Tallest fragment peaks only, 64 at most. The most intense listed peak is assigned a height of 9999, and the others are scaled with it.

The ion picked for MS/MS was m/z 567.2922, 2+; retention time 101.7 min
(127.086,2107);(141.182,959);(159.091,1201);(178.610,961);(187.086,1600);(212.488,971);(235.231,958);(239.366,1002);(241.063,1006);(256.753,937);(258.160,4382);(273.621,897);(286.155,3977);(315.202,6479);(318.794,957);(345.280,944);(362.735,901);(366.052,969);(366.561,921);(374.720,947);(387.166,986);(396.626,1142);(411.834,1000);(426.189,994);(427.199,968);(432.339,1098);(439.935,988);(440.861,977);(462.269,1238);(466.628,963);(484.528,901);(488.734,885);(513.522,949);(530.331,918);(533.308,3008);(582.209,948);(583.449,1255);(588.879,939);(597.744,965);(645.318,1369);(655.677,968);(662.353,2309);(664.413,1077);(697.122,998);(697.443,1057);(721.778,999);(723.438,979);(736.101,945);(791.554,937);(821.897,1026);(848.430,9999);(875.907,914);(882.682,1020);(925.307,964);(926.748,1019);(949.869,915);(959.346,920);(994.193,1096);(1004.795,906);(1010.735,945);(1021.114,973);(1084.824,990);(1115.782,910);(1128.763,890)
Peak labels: 315.202 is y3, 462.269 is y4, 533.308 is y5, 662.353 is y6, 848.430 is y7, 286.155 is b2, 645.318 is y6-NH3, 258.160 is a2, 387.166 is WEA internal, 159.091 is imm(W)
Plausible peptides:
#1 VWWEAFPAK (high, 99%)
Elemental formula: C58H76N12O12; Calculated monoisotopic mass: 1132.5706 Da; Explained intensity: 39%; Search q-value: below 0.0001; From protein: SAM domain-containing protein (CHLRE_16g687966v5, A0A2K3CW66); Protein positions: 459-467; Order not shown by the fragments: V1-W2, P7-K9

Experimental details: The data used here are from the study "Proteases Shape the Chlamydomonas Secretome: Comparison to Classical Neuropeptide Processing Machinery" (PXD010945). The sample material stems from Chlamydomonas reinhardtii. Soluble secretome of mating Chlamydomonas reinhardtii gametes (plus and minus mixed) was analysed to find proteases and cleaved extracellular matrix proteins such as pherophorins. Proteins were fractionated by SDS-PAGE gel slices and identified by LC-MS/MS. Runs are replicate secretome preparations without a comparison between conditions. Recorded for this sample: material: soluble secretome of mating gametes; extract: SDS-PAGE gel slice, tryptic digest. Digest: trypsin. Data acquired on Orbitrap Fusion.